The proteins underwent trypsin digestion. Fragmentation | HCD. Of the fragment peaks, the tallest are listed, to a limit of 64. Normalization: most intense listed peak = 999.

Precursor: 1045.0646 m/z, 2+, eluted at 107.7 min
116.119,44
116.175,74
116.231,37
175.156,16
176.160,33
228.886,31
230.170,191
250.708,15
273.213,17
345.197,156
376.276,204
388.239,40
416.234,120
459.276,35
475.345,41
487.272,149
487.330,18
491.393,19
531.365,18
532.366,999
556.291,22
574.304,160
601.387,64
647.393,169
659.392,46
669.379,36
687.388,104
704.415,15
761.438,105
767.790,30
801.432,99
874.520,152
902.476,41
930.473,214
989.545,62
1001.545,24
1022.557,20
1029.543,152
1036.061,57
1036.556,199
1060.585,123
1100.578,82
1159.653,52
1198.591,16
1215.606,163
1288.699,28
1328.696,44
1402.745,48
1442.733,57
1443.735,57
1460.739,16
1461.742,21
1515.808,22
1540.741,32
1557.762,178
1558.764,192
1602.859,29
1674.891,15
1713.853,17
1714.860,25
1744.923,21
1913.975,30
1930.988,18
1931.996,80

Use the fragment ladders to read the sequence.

The 2+ precursor ion, m/z 1045.0646, has neutral mass 2088.115 Da.

y series read C-terminus first; origin at water plus a proton (19.018):
y1 376.276: +357.258 = K(+229.16)
y2 475.345: +99.069 = V
y3 532.366: +57.021 = G
y4 647.393: +115.027 = a gap consistent with D
y5 761.438: +114.045 = N
y6 874.520: +113.082 = L/I
y7 989.545: +115.025 = D
y8 1060.585: +71.040 = A
y9 1159.653: +99.068 = V
y10 1288.699: +129.046 = E
y11 1402.745: +114.046 = N
y13 1602.859: +200.114 = possibly L/I + S, or T + V (order not shown)
y15 1744.923: +142.064 = a gap consistent with A + A
From the last y ion up to MH+: 344.20 = D with the terminal +229.16

Starting from a proton (1.007), the b series reads from the N-terminus:
b1 345.197: +344.190 = D with the terminal +229.16
b2 416.234: +71.037 = A
b3 487.272: +71.038 = A
b4 574.304: +87.032 = S
b5 687.388: +113.084 = L/I
b6 801.432: +114.044 = N
b7 930.473: +129.041 = E
b8 1029.543: +99.070 = V
b9 1100.578: +71.035 = A
b10 1215.606: +115.028 = D
b11 1328.696: +113.090 = L/I
b12 1442.733: +114.037 = N
b13 1557.762: +115.029 = a gap consistent with D
b? 1713.853: +156.091 = possibly R, or G + V (order not shown)
Remaining mass between the last b ion and MH+ - H2O: 357.26 = K(+229.16)

Partial sequence: [+229.1629]-DAASLNEVADLN[gap 115.029]GVK[+229.1629]. I and L are not distinguished.

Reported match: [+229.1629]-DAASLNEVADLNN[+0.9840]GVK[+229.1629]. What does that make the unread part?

N[+0.9840] weighs 115.027, for the gap of 115.029.
Its calculated mass is 2088.110 Da, and the precursor gives 2088.115.

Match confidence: 99%
Fragment annotation: 230.170 intact tag, 345.197 b1, 376.276 y1, 388.239 a2, 416.234 b2, 459.276 a3, 475.345 y2, 487.272 b3, 532.366 y3, 556.291 b4-H2O, 574.304 b4, 647.393 y4, 659.392 a5, 669.379 b5-H2O, 687.388 b5, 761.438 y5, 801.432 b6, 874.520 y6, 902.476 a7, 930.473 b7, 989.545 y7, 1001.545 a8, 1029.543 b8, 1036.061 precursor-H2O²⁺, 1036.556 precursor-NH3²⁺, 1060.585 y8, 1100.578 b9, 1159.653 y9, 1198.591 b10-NH3, 1215.606 b10, 1288.699 y10, 1328.696 b11, 1402.745 y11, 1442.733 b12, 1443.735 b12+i, 1540.741 b13-NH3, 1557.762 b13, 1558.764 b13+i, 1602.859 y13, 1713.853 b15, 1714.860 b15+i, 1744.923 y15